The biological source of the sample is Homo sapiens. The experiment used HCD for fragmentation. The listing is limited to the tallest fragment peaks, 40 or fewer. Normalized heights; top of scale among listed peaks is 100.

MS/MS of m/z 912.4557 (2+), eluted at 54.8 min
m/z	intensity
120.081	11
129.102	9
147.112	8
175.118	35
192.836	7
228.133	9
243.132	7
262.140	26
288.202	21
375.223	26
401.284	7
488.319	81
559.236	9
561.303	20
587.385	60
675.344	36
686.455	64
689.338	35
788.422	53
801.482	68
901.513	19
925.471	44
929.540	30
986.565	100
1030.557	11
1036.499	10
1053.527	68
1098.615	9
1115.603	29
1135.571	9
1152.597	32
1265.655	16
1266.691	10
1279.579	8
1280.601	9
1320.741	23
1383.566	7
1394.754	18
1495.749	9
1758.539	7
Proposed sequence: FKASDC(cam)EGQDVVSLLR 0.85; KFASDC(cam)EGQDVVSLLR 0.05
Calculated monoisotopic mass: 1822.8883 Da; Precursor mass error: +4.7 ppm; Bond coverage: 10 of 15; Protein's organism: Homo sapiens; Observed mass: 1822.897 Da; Order not shown by the fragments: F1-C6
Assignments, taking the likeliest candidate: 175.118 -> y1, 288.202 -> y2, 401.284 -> y3, 488.319 -> y4, 587.385 -> y5, 686.455 -> y6, 801.482 -> y7, 929.540 -> y8, 986.565 -> y9, 1115.603 -> y10, 120.081 -> imm. F